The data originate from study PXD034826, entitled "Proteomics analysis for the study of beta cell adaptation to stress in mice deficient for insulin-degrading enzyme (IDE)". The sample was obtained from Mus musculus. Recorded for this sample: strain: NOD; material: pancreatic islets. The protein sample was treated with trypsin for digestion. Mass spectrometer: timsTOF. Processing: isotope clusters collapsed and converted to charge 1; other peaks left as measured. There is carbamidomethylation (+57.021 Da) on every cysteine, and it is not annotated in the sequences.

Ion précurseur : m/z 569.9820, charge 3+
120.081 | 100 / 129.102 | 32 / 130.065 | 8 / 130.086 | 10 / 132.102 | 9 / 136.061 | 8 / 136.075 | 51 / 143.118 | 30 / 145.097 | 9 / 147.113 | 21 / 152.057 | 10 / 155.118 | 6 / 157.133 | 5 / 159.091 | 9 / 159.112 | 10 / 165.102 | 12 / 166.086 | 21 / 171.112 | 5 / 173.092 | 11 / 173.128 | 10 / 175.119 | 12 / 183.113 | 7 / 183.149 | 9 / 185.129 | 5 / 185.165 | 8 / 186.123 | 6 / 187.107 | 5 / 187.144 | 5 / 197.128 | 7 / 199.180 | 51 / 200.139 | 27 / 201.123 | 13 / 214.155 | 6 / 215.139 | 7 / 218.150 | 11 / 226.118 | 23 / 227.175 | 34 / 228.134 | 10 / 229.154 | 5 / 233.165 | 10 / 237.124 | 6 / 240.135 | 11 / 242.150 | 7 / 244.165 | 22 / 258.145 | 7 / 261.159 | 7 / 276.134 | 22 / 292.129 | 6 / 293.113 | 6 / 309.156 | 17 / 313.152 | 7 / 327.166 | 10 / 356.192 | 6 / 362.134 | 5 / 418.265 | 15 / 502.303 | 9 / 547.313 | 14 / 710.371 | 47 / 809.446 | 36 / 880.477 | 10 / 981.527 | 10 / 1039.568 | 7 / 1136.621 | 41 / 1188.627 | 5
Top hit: ILFQPQTAVYESLAK (firm, 99%)
Mods: none
Formula: C80H126N18O23
Bond coverage: 10 of 14
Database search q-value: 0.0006
Precursor neutral mass: 1706.924 Da
Ion assignments:
mz,ion
120.08,F immonium
136.08,Y immonium
199.18,a2
710.37,y6
809.45,y7
227.18,b2
129.10,y1-H2O
143.12,int. AV-CO
200.14,y2-H2O
226.12,int. QP
276.13,int. FQ
147.11,y1
309.16,int. PQT-H2O
418.27,y4
547.31,y5
201.12,y2-NH3
218.15,y2
173.09,int. TA
233.17,int. LF-CO
130.09,y1-NH3
981.53,y9
880.48,y8
327.17,int. PQT
145.10,int. TA-CO
502.30,b4
261.16,int. LF
293.11,int. YE
1188.63,y11-H2O
157.13,int. LA-CO
171.11,int. AV
185.13,int. LA